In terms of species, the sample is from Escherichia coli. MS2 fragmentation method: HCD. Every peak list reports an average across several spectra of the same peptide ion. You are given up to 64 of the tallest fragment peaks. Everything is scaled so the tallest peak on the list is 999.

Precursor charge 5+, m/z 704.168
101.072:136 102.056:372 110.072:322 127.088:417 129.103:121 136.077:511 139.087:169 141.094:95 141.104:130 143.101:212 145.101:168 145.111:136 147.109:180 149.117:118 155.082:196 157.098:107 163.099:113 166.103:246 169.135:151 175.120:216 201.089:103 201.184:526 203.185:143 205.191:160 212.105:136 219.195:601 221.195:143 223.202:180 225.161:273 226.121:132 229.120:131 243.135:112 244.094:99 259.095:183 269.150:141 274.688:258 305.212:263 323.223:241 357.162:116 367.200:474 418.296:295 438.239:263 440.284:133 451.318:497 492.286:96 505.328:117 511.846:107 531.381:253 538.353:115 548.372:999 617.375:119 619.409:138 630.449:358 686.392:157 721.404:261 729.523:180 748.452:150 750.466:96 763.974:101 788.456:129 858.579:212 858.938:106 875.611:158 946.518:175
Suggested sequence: (itraq8)-SLSEPGALEAAAETGLPVC(cam)LMHMQGNPK(itraq8), probability 0.60; or other, probability 0.40
Fragment annotation:
y2	548.372
y1	451.318
imm(E)	102.056
imm(H)	110.072
tag ion	305.212
b4	721.404
y2^2	274.688
b7	946.518
imm(Q)	101.072
b2	505.328